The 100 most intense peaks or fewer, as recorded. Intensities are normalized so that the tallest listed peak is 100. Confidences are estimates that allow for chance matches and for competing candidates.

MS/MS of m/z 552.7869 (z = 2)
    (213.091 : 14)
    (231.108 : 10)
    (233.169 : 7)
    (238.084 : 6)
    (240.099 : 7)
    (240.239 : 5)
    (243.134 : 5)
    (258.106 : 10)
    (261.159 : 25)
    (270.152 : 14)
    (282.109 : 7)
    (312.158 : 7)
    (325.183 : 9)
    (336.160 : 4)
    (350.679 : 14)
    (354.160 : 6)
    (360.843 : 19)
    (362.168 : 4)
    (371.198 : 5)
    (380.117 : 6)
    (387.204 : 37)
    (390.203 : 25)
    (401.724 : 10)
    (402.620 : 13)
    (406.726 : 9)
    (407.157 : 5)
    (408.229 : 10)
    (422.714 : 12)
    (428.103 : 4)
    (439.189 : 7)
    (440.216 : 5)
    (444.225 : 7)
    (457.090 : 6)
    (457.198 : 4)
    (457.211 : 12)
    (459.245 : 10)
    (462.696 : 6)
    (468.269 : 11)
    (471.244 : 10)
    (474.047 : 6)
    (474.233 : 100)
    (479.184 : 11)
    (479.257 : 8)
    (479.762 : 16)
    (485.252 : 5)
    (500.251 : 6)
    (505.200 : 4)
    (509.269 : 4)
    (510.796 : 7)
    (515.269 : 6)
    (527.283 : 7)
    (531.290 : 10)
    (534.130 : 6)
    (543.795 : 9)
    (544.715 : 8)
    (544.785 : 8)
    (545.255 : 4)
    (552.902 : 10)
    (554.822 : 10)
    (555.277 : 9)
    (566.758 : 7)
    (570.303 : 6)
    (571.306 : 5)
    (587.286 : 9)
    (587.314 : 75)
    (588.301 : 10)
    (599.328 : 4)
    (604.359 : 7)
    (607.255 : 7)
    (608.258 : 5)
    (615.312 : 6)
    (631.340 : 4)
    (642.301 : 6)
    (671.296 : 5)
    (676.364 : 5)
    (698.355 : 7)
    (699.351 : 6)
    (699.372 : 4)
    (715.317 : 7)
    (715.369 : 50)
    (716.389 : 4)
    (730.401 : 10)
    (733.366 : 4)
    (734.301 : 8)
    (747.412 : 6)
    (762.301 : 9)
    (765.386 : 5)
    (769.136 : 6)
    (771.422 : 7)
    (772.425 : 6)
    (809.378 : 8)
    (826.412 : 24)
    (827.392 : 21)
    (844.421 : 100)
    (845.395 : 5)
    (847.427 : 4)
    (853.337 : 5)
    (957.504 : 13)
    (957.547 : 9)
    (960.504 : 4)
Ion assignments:
387.204 → y3 +PDR
474.233 → y4 +S
587.314 → y5 +I
715.369 → y6 +Q
844.421 → y7 +E
422.714 → y7²⁺
957.504 → y8 +L
479.257 → y8²⁺
261.159 → b2 +FL
390.203 → b3 +E
631.340 → b5 +QI
457.198 → y4-NH3
698.355 → y6-NH3
826.412 → y7-H2O
827.392 → y7-NH3
500.251 → b4-H2O
233.169 → a2
543.795 → precursor-H2O²⁺
243.134 → internal LE
Possible peptides: {"FLEQISPDR": "99%"}
Precursor mass error: -1.7 ppm
Matched intensity: 47%
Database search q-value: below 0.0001
Protein's organism: Brucella abortus

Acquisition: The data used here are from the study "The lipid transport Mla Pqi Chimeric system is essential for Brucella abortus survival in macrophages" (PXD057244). organism=Brucella abortus. Experimental condition: material: cell lysate; extract: Strep-tag affinity pull-down of MpcA (MagStrep XT beads). Protein digestion was performed with trypsin. Instrument of acquisition: timsTOF Pro.